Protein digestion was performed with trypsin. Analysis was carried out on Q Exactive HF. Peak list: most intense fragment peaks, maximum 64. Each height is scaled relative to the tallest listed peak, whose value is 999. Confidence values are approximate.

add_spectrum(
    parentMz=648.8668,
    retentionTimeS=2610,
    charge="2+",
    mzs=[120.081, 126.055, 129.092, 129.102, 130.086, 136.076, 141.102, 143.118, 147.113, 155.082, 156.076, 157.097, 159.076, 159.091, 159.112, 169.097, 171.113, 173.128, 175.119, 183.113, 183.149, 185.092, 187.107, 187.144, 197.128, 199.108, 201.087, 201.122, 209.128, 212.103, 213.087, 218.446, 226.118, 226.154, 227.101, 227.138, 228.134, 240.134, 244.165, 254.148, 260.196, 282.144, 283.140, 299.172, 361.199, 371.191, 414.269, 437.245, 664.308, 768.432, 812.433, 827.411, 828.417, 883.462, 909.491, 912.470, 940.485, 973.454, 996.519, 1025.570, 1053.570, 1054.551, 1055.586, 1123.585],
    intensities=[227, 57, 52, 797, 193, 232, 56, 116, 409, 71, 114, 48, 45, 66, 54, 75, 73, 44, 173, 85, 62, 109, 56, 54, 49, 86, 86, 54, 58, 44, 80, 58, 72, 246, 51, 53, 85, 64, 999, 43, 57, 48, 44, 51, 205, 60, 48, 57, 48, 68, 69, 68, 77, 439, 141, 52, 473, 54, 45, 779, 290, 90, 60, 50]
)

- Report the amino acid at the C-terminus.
  Lysine (K)

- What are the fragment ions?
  {"129.10": "y1-H2O", "130.09": "y1-NH3", "147.11": "y1", "226.15": "y2-H2O", "227.14": "y2-NH3", "228.13": "b2", "244.17": "y2", "282.14": "b3-NH3", "299.17": "b3", "414.27": "y4", "768.43": "b7", "883.46": "b8", "940.49": "b9", "1025.57": "a10", "1053.57": "b10"}

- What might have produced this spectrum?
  {"LNAARLEDGLPK": "99%"}

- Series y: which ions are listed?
  y1, y2 and y4.

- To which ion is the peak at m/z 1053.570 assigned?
  The peak at m/z 1053.570 is assigned to b10, which represents the first 10 residues (LNAARLEDGL), charge 1+.

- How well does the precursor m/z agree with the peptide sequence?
  m/z calculated: 648.8672. Resulting error: -0.5 ppm.

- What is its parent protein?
  tripeptidyl-peptidase II (NFIA_068200, A1D7F7, Neosartorya fischeri), residues 493 to 504; it is shared, with other genes numbering 1.